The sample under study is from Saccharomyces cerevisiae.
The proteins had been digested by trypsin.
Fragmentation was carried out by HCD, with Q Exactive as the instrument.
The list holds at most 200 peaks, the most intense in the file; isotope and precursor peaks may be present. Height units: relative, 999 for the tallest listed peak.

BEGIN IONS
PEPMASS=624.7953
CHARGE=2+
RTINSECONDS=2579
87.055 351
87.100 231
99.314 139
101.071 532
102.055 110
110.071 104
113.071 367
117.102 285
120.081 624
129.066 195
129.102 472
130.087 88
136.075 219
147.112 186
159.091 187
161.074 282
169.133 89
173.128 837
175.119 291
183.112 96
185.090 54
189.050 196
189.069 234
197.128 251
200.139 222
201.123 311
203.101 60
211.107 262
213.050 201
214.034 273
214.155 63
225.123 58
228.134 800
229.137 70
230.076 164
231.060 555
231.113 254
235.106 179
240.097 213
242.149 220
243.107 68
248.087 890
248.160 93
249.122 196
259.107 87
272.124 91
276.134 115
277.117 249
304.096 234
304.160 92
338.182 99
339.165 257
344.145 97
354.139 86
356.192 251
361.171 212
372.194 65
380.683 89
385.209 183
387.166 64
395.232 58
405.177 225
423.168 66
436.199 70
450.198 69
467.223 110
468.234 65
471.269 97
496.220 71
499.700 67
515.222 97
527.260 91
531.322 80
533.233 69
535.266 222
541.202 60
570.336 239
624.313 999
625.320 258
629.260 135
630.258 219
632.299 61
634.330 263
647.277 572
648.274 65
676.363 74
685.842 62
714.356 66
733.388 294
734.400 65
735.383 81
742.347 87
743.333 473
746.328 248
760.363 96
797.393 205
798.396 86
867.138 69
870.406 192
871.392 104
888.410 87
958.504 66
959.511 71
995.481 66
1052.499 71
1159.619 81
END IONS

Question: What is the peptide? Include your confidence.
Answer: QFEQNLQIND
Estimated confidence: confident
Also possible: n/a

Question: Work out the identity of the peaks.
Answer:
248.087	y2 +ND
361.171	y3 +I
276.134	b2 +QF
405.177	b3 +E
533.233	b4 +Q
647.277	b5 +N
760.363	b6 +L
230.076	y2-H2O
231.060	y2-NH3
344.145	y3-NH3
259.107	b2-NH3
387.166	b3-H2O
515.222	b4-H2O
629.260	b5-H2O
742.347	b6-H2O
743.333	b6-NH3
870.406	b7-H2O
871.392	b7-NH3
101.071	a1
356.192	internal-QNL
87.055	immonium N
102.055	immonium E
120.081	immonium F

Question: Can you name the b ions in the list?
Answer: b2, b3, b4, b5 and b6.

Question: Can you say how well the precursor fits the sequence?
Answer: Using the theoretical m/z of 624.7964, one obtains an error of -1.7 ppm.

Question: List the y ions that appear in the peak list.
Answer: y2 and y3.

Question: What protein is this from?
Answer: Protein SLF1 (SLF1, Q12034), residues 438 to 447.